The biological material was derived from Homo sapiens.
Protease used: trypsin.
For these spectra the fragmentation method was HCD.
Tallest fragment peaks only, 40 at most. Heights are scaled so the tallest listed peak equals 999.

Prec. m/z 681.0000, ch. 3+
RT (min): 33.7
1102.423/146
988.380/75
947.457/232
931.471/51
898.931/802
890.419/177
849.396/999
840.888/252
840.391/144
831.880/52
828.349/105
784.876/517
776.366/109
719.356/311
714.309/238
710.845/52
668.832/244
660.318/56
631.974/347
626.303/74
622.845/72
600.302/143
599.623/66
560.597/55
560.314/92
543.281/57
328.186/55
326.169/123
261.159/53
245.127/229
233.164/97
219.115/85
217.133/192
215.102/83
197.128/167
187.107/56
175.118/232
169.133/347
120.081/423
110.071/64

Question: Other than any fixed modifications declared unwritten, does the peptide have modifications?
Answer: No modifications to list.

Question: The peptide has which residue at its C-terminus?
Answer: Arginine, symbol R.

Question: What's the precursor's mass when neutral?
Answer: 2039.978 Da = 3 × (m/z − 1.00728).

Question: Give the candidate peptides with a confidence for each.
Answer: FPVEMTHNHNFRLNER
How sure: near certain

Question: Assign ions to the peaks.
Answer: 110.071 -> imm(H), 120.081 -> imm(F), 169.133 -> int(PV-CO), 175.118 -> y1, 197.128 -> int(PV), 217.133 -> a2, 245.127 -> b2, 326.169 -> int(PVE), 543.281 -> y8++, 599.623 -> y14+++, 600.302 -> y9++, 631.974 -> y15+++, 660.318 -> y10-NH3++, 668.832 -> y10++, 710.845 -> y11-NH3++, 719.356 -> y11++, 776.366 -> y12-NH3++, 784.876 -> y12++, 840.391 -> y13-H2O++, 840.888 -> y13-NH3++, 849.396 -> y13++, 890.419 -> y14-NH3++, 898.931 -> y14++, 931.471 -> y7-NH3, 947.457 -> y15++